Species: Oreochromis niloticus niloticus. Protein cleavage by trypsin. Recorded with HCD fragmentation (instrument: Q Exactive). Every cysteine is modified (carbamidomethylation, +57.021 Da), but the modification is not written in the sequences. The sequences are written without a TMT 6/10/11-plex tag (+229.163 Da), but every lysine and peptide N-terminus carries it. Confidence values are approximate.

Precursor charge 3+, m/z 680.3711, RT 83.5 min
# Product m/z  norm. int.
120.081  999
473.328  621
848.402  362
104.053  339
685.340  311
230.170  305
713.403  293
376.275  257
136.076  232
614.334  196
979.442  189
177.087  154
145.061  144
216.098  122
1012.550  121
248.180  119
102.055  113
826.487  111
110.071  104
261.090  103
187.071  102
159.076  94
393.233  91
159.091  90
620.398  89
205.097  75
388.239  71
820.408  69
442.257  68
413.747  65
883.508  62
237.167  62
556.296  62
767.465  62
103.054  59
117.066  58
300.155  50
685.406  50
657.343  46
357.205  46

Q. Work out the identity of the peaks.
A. 102.06 = E immonium; 104.05 = M immonium; 120.08 = F immonium; 159.08 = internal GE-CO; 187.07 = internal GE; 230.17 = tag ion; 237.17 = y(2)^2+; 261.09 = internal EM; 300.16 = internal LGE; 376.28 = y(1); 388.24 = b(2); 473.33 = y(2); 614.33 = b(4); 620.40 = y(3); 685.41 = a(5); 713.40 = b(5); 767.47 = y(4); 826.49 = b(6); 883.51 = b(7); 1012.55 = b(8)

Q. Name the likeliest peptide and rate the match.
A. GTPEVLGEMEFFPK
Conf.: 99%
Next best: none

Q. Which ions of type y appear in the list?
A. y1, y2, y3 and y4.